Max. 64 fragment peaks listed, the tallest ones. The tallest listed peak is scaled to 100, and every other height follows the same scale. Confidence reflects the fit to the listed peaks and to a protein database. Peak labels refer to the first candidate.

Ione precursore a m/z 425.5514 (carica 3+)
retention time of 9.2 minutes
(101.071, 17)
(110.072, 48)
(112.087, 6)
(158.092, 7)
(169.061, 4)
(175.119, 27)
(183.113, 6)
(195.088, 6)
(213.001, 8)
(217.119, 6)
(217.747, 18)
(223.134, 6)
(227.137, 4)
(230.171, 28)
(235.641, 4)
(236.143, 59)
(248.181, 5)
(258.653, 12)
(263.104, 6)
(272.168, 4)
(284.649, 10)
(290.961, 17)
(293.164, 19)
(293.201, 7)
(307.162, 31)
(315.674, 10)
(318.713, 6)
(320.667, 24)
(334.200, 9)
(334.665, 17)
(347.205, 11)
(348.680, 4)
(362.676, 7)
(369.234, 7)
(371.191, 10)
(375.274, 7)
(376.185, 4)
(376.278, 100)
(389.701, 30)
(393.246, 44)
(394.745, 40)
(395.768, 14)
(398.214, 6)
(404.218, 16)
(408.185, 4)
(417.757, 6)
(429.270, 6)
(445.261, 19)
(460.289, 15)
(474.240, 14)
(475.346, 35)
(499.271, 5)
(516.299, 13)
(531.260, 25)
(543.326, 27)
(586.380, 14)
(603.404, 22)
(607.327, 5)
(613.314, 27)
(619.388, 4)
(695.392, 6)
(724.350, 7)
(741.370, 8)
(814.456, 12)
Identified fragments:
110.072 → H immonium
112.087 → R-NH3 immonium
158.092 → y1-NH3
175.119 → y1
230.171 → whole tag
334.665 → b4^2
347.205 → y3
404.218 → parent-CH4SO^3
408.185 → b5^2
460.289 → y4
474.240 → b2
531.260 → b3
543.326 → y5-CH4SO
607.327 → y5
Match: [TMT6plex]-EDGHM[Oxidation]ITAR (99%)
Modifications: a TMT 6/10/11-plex tag on the N-terminus and oxidation on M5
Mass error: +2.8 ppm
Intensity explained: 25%
Backbone bonds with an ion: 6 of 8
Protein: Mitochondrial amidoxime reducing component 2 (Mtarc2, O88994)
Precursor neutral mass: 1273.632 Da

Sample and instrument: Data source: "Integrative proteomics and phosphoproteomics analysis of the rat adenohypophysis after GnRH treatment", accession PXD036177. organism=Rattus norvegicus. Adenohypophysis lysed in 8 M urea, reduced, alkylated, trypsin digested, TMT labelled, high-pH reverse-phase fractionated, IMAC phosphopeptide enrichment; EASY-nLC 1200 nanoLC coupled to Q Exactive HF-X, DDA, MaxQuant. Sample conditions: material: adenohypophysis; multiplexed conditions: negative control and GnRH (gonadorelin) treated. Proteins were proteolysed with trypsin. Fragmentation by HCD.